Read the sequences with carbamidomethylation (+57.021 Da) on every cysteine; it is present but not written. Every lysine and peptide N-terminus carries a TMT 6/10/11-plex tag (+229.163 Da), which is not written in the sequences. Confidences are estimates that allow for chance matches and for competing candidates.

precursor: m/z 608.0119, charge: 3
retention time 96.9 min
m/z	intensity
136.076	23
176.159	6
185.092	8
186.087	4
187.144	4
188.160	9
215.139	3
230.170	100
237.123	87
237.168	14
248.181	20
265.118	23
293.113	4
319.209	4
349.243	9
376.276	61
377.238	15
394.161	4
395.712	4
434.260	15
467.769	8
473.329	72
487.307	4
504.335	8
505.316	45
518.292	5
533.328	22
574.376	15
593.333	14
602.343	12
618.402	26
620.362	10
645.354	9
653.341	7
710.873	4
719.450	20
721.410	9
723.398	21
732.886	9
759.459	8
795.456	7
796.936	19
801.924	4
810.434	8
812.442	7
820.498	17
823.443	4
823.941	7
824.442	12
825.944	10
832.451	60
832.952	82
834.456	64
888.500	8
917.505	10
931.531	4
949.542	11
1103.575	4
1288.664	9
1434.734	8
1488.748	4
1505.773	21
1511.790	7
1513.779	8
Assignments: {"intact tag": 230.17, "y2^2": 237.17, "a1": 349.24, "y1": 376.28, "b1": 377.24, "b2": 434.26, "b7^2": 467.77, "y2": 473.33, "b3": 533.33, "y3": 574.38, "b4": 620.36, "y10^2": 645.35, "b5": 721.41, "y12^2": 723.40, "y5": 759.46, "y6": 888.50, "b7-17": 917.51, "b9-17": 1103.58}
Likeliest peptide: FGVSTGREGQTPK
Chance of being right: 99%
Modifications: only the fixed ones | Chemical formula: C74[13C]8H134N20[15N]2O24 | Calculated monoisotopic mass: 1821.0150 Da | Precursor error: -0.6 ppm | Explained intensity: 36% | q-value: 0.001 | Protein match: Neuroblast differentiation-associated protein AHNAK (AHNAK, Q09666) | Location: 314-326 | Organism: Homo sapiens | Precursor neutral mass: 1821.014 Da | Stretches of unproven order: G6-R7, G9-Q10

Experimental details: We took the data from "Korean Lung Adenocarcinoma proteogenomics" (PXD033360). The sample was taken from Homo sapiens. Sample conditions: material: lung tissue; clinical group: never-smoker lung adenocarcinoma without EGFR or ALK alteration; extract: tryptic peptides, high-pH reversed-phase fraction, global proteome; fraction: 10. Protease for the digest: trypsin. The spectra come from Q Exactive, and fragmentation was by HCD.